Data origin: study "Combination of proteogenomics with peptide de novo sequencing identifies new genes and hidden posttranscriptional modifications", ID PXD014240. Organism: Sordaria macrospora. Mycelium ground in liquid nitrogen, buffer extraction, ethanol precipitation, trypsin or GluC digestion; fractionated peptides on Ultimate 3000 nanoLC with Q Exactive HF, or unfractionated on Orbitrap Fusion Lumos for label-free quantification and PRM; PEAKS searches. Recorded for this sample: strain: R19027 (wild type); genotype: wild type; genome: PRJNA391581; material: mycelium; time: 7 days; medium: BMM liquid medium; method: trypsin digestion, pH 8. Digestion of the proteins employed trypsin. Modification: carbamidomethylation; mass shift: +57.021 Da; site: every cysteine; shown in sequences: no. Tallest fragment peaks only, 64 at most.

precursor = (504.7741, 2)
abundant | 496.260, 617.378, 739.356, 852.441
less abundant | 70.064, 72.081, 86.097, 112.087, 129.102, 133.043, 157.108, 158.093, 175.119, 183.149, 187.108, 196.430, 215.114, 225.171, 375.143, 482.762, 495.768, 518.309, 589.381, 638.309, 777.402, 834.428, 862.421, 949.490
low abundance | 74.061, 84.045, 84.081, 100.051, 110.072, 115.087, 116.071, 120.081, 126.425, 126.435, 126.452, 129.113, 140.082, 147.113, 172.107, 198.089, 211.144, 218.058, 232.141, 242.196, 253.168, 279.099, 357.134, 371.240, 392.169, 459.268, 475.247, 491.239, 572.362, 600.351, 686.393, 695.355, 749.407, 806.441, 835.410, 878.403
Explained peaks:
- precursor-NH3(2+), 496.260
- y7, 852.441
- y6, 739.356
- b5, 617.378
- immonium R-NH3, 112.087
- y1-H2O, 157.108
- y1, 175.119
- y3-NH3, 375.143
- b4, 518.309
- y1-NH3, 158.093
- immonium C(cam), 133.043
- a5, 589.381
- immonium V, 72.081
- b6, 777.402
- b7, 834.428
- immonium L/I, 86.097
- y2-NH3, 215.114
- precursor-H2O(2+), 495.768
- y5, 638.309
- b5-NH3, 600.351
- b3, 371.240
- y2, 232.141
- y4, 491.239
- b2-NH3, 253.168
- y7-NH3, 835.410
- y3, 392.169
- a2, 242.196
- immonium T, 74.061
- internal CG, 218.058
- a1, 129.113
- immonium F, 120.081
Peptide: RITFVCGR
How sure: 99%
Alternative assignments: n/a
Modified residues: only the fixed ones
Precursor error: +0.2 ppm
Backbone bonds with an ion: 7 of 7
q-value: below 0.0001
Protein match: Biotin carboxylase (SMACR_09567, A0A8S8ZG96)
Position in protein: 1278-1285
Taxon: Sordaria macrospora